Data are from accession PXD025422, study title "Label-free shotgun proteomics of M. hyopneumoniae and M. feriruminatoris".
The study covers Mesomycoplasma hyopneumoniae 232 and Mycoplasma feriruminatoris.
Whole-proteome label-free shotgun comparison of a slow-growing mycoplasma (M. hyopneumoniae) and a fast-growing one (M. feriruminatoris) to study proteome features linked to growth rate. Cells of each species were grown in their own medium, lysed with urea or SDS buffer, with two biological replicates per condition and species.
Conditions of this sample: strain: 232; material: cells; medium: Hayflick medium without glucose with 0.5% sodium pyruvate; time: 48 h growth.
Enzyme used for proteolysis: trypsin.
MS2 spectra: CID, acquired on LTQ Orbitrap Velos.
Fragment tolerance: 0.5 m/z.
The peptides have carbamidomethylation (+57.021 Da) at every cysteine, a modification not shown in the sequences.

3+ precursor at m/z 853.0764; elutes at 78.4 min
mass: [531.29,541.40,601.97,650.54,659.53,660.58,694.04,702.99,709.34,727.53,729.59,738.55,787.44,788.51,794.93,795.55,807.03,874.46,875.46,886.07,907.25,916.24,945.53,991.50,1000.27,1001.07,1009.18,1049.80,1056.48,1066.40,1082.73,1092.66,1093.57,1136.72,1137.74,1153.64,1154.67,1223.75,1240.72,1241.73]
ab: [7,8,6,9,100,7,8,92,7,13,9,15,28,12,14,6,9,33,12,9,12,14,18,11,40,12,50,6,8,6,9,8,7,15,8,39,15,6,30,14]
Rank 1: EGQLIWNQLASPQM[+15.9949]ASPETSPEK [very likely, 90%]
Modifications: oxidation on M14
Formula: C110H173N29O39S
Calculated mass: 2556.2166 Da
Precursor mass error: -3.6 ppm
Intensity explained: 92%
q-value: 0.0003
From protein: PB1 domain-containing protein (mhp683, Q5ZZM4)
Position in protein: 880-902
Residues whose order the peaks leave open: E1-I5, N7-Q8, P12-Q13, P17-T19, S20-K23
Labelled peaks: y12++ at 659.53, y13++ at 702.99, y18++ at 1009.18, y18-H2O++ at 1000.27, b10 at 1153.64, y8 at 874.46, b11 at 1240.72, y7 at 787.44, y9 at 945.53, b10 13C at 1154.67, b10-NH3 at 1136.72, y14++ at 738.55, y17++ at 916.24, b11 13C at 1241.73, y15++ at 794.93, b6 at 727.53, y7 13C at 788.51, y8 13C at 875.46, b14++ at 807.03, y14-H2O++ at 729.59, y12-H2O++ at 650.54, b16++ at 886.07, b9 at 1082.73, y10 at 1092.66, y13-H2O++ at 694.04, b5 at 541.40, b10-NH3 13C at 1137.74, y19-H2O++ at 1056.48, y10 13C at 1093.57, b6-H2O at 709.34, b11-NH3 at 1223.75, b19++ at 1049.80, y11-H2O++ at 601.97